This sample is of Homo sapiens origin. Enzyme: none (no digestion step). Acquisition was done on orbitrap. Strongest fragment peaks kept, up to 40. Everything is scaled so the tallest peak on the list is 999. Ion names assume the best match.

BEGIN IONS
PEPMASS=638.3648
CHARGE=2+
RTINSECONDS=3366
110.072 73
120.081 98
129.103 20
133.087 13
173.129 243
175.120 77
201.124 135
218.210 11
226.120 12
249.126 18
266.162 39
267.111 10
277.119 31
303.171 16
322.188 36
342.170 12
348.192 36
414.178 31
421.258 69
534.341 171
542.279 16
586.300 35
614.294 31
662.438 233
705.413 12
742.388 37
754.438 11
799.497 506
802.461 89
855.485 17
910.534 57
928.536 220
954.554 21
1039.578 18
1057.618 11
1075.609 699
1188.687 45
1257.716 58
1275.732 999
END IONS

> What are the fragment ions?
175.120 is y1 | 322.188 is y2 | 421.258 is y3 | 534.341 is y4 | 662.438 is y5 | 799.497 is y6 | 928.536 is y7 | 1075.609 is y8 | 1188.687 is y9 | 201.124 is b2 | 348.192 is b3 | 614.294 is b5 | 742.388 is b6 | 855.485 is b7 | 954.554 is b8 | 910.534 is y7-H2O | 173.129 is a2 | 586.300 is a5 | 1275.732 is prec | 249.126 is internal FE-CO | 266.162 is internal HK | 267.111 is internal EH | 277.119 is internal FE | 414.178 is internal FEH | 110.072 is Imm-H | 120.081 is Imm-F

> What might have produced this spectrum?
1. SIFEHKIVFR (0.99)

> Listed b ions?
b2, b3, b5, b6, b7 and b8.